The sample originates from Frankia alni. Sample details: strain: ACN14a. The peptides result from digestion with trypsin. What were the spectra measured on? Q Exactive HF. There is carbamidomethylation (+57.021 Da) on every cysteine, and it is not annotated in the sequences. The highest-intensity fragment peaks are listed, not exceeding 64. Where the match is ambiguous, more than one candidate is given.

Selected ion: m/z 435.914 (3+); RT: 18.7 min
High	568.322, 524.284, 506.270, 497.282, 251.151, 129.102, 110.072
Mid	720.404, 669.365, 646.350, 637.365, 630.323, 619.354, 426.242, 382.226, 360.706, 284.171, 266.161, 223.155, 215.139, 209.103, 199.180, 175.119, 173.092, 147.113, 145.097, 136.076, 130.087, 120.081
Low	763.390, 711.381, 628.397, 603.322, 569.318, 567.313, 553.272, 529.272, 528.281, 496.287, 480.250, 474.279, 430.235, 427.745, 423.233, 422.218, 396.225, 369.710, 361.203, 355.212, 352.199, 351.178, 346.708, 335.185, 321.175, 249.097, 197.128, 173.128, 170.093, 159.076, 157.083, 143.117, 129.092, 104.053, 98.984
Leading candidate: HLTATLTAAAAHK
Estimated confidence: confident
Modified residues: none; Cleavages seen: 11 of 12; Taxon: Frankia alni; Order taken from the database: H1-L2
Fragment matches:
110.072 immonium H
129.102 y1-H2O
130.087 y1-NH3
145.097 int. TA-CO
147.113 y1
173.092 int. TA
197.128 int. LT-H2O
209.103 int. AH
215.139 int. LT
223.155 a2
251.151 b2
266.161 y2-H2O
284.171 y2
335.185 y7²⁺
351.178 int. AAAH
352.199 b3
355.212 y3
360.706 b7-H2O²⁺
369.710 b7²⁺
396.225 b8-H2O²⁺
423.233 b4
426.242 y4
430.235 precursor-NH3³⁺
480.250 y5-NH3
496.287 a5
497.282 y5
506.270 b5-H2O
524.284 b5
568.322 y6
619.354 b6-H2O
637.365 b6
669.365 y7
720.404 b7-H2O